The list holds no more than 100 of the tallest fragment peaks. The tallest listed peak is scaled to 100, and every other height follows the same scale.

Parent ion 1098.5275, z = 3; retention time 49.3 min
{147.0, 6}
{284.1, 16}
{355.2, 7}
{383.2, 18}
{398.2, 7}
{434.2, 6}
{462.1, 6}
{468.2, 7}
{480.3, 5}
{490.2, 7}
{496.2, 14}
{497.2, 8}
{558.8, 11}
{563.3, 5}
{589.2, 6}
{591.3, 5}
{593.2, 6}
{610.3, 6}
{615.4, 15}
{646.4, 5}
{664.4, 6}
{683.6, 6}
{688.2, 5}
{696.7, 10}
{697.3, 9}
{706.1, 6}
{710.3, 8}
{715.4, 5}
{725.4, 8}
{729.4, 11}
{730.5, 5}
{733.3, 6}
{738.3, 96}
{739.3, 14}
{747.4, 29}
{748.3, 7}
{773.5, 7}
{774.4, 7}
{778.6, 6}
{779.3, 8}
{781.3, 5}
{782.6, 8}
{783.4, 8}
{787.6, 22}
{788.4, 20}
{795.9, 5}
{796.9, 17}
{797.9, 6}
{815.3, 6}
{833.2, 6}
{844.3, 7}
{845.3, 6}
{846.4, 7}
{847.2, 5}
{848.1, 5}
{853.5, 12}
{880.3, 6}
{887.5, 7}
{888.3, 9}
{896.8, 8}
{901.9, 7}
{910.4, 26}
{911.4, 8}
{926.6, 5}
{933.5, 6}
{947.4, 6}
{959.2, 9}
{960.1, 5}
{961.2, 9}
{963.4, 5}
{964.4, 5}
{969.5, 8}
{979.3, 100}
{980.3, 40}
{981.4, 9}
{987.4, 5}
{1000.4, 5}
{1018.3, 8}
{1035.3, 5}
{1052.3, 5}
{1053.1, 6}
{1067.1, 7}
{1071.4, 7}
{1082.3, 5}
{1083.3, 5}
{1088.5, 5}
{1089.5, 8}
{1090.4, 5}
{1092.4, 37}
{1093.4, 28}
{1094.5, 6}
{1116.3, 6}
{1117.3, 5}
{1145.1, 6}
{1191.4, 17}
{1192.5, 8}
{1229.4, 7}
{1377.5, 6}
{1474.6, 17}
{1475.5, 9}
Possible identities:
1. PSSSVMNM[Oxidation]HEIYTVLNPGEVLPTAFEASEK	0.60
2. PSSSVM[Oxidation]NMHEIYTVLNPGEVLPTAFEASEK	0.30
3. P[Oxidation]SSSVMNMHEIYTVLNPGEVLPTAFEASEK	0.10
Same sequence; the site is what is uncertain.
Protein: Tubulointerstitial nephritis antigen-like (TINAGL1, Q9GZM7) | Species: Homo sapiens | Observed mass: 3292.561 Da
Interpreted peaks, assuming the first: 147.0 [y1+]; 434.2 [y4+]; 558.8 [b10++]; 563.3 [y5+]; 589.2 [b6+]; 615.4 [b11++]; 696.7 [b12++]; 710.3 [y6+]; 738.3 [y14++ or b13-H2O++]; 747.4 [b13++]; 781.3 [y7+]; 796.9 [b14++]; 833.2 [b8-NH3+]; 853.5 [b15++]; 910.4 [b16++]; 959.2 [b17++ or a9+]; 961.2 [y9-H2O+]; 979.3 [y9+]; 980.3 [y9+ 13C]; 1089.5 [y20++]; 1092.4 [y10+]; 1093.4 [y10+ 13C]; 1116.3 [b10+]; 1191.4 [y11+]; 1192.5 [y11+ 13C]; 1229.4 [b11+]; 1377.5 [y13+]; 1474.6 [y14+]

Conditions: This one is from Homo sapiens. Conditions of this sample: material: frozen kidney biopsy tissue; extract: IgG co-immunoprecipitation (protein G beads). The proteins underwent trypsin digestion. The measurements used Orbitrap Fusion Lumos as the mass spectrometer and HCD for fragmentation. The fragment scans are low resolution (about ±0.5 m/z).